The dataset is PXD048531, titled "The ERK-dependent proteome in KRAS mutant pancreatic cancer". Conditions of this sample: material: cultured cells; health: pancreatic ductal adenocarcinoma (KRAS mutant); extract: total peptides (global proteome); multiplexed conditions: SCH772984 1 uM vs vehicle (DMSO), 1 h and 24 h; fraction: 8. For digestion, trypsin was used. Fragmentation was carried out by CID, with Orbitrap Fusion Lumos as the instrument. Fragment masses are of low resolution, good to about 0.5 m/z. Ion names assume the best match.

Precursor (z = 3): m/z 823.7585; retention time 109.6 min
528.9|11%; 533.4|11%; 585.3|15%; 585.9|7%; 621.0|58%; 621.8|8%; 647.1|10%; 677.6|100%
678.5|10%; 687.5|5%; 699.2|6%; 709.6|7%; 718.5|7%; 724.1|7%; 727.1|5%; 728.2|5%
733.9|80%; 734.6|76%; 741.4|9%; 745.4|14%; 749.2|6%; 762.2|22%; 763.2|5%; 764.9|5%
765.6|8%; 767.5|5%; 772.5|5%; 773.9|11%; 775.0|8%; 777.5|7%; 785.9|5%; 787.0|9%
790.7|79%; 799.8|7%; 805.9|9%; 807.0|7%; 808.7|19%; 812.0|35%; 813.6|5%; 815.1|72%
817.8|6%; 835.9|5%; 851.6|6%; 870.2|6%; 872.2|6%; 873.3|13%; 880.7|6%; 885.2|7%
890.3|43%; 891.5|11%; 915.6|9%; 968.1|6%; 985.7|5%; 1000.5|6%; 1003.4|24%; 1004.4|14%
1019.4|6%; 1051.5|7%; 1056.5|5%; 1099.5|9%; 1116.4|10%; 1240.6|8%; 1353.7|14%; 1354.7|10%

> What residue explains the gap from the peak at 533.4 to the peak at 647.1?
The step is 113.7; asparagine (N) has residue mass 114.0 and matches it.

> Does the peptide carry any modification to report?
Yes. Modification list: a TMTpro tag on the N-terminus and carbamidomethylation on C3.

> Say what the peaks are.
b9++	677.6
b10++	733.9
b11++	790.7
b8++	621.0
y7	890.3
y8	1003.4
y6	762.2
b7++	585.3
b9	1353.7
y8 13C	1004.4
y7-NH3	873.3
y7 13C	891.5
b6++	528.9
y4	533.4
y9	1116.4
y5	647.1
b9 13C	1354.7
y9-NH3	1099.5
b3	741.4
b8	1240.6
y7-H2O	872.2
y6 13C	763.2
b6	1056.5

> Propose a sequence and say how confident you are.
  [TMTpro]-LYC[Carbamidomethyl]SEVLAILLQDNDENR (high)